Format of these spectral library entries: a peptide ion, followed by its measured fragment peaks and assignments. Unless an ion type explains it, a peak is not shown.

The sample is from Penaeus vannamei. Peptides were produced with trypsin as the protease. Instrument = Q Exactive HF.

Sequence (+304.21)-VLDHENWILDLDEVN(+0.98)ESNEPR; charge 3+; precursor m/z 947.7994
110.071[28%] = immonium H
159.091[12%] = immonium W
175.121[17%] = y1
272.171[54%] = y2
385.227[14%] = b4(2+)
404.275[22%] = b1
449.747[27%] = b5(2+)
506.769[100%] = b6(2+)
517.363[23%] = b2
599.808[63%] = b7(2+)
602.292[14%] = y5
632.382[33%] = b3
656.349[20%] = b8(2+)
731.329[47%] = y6
770.413[15%] = b10(2+)
846.345[35%] = y7
945.427[18%] = y8
1012.536[11%] = b6
1074.460[12%] = y9
1189.488[14%] = y10
1417.587[11%] = y12
1530.687[12%] = y13
ID confidence: firm, 99%

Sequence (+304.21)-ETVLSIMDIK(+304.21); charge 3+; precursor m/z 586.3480
102.055[6%] = immonium E
104.053[21%] = immonium M
173.128[13%] = internal TV-CO
183.112[13%] = internal TV-H2O
201.123[19%] = internal TV
247.073[9%] = internal MD
434.253[15%] = b1
451.315[100%] = y1
517.290[10%] = b2-H2O
535.300[26%] = b2
564.399[38%] = y2
606.367[6%] = a3
616.359[10%] = b3-H2O
634.368[45%] = b3
679.428[27%] = y3
747.453[21%] = b4
810.468[17%] = y4
816.471[50%] = b5-H2O
834.483[24%] = b5
929.558[12%] = b6-H2O
1193.639[7%] = b8
ID confidence: firm, 99%